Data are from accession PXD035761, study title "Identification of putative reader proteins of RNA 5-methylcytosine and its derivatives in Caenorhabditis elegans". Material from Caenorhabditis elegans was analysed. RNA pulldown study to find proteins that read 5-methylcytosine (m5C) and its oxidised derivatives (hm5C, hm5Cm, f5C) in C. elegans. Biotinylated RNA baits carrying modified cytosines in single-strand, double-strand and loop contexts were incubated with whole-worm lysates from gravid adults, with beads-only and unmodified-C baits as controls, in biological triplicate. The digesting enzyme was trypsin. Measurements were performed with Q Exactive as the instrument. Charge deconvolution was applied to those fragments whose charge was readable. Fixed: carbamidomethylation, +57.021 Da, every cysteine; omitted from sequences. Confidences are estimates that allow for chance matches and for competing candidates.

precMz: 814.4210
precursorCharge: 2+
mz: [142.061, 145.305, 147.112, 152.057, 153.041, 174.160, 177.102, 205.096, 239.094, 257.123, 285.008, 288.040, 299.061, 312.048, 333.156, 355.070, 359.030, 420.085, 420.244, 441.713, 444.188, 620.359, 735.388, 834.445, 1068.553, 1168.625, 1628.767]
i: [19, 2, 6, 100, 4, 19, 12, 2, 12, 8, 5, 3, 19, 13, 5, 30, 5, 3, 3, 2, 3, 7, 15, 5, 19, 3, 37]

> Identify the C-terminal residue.
K = lysine.

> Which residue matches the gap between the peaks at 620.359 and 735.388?
A difference of 115.029 is observed; it matches asparagine (N) with deamidation, residue mass 115.027.

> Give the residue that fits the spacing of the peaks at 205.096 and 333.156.
With a residue mass of 128.059, glutamine (Q) matches the gap of 128.060.

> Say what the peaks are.
147.112 (y1 +K), 420.244 (y4 +ATT), 620.359 (y6 +SI), 735.388 (y7 +N[Deamidated]), 1068.553 (y10 +SFV), 205.096 (b2 +GF), 333.156 (b3 +Q), 444.188 (b4-NH3), 177.102 (a2)

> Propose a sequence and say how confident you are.
GFQQVSFVN[Deamidated]SIATTK
Confidence: high, 99%